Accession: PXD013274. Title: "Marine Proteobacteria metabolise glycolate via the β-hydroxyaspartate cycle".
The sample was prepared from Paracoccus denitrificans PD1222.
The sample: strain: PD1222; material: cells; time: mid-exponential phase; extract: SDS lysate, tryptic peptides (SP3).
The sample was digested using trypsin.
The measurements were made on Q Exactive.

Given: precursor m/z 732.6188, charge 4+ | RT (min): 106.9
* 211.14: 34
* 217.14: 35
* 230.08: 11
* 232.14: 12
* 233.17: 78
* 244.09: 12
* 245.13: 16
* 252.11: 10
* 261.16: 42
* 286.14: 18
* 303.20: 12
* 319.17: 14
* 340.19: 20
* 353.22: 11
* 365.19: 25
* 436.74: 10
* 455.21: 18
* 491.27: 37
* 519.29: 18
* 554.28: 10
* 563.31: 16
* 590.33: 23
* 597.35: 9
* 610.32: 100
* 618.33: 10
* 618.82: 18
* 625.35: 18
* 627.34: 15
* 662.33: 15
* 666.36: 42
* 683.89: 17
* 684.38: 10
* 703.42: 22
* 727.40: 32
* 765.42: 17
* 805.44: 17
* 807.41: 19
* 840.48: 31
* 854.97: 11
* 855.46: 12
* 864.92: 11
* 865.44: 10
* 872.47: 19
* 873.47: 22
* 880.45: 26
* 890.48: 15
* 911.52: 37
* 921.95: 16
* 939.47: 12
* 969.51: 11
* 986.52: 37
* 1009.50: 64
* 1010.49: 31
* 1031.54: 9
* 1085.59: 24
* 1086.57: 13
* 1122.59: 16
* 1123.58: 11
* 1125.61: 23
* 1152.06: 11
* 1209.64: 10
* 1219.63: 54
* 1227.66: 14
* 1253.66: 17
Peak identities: 303.20 -> y3, 491.27 -> y5, 590.33 -> y6, 703.42 -> y7, 840.48 -> y8, 911.52 -> y9, 1125.61 -> y11, 563.31 -> y11++, 1253.66 -> y12, 627.34 -> y12++, 683.89 -> y13++, 727.40 -> y14++, 807.41 -> y15++, 864.92 -> y16++, 921.95 -> y17++, 1152.06 -> y21++, 261.16 -> b2, 625.35 -> b5, 986.52 -> b8, 1085.59 -> b9, 618.33 -> y12-H2O++, 618.82 -> y12-NH3++, 805.44 -> b7-H2O, 233.17 -> a2, 597.35 -> a5, 230.08 -> int ND, 244.09 -> int QD, 252.11 -> int NH, 286.14 -> int DVA, 365.19 -> int LNH
Peptide matches:
- LFLNHPTYVNDC[+57.0215]SLQDVAHLVGMGVK, probability 99%
Modifications: carbamidomethylation on C12 | Formula: C130H203N35O38S2 | Theoretical neutral mass: 2926.4470 Da | Precursor mass error: -0.3 ppm | Bond coverage: 16 of 25 | Species: Paracoccus denitrificans | Precursor neutral mass: 2926.446 Da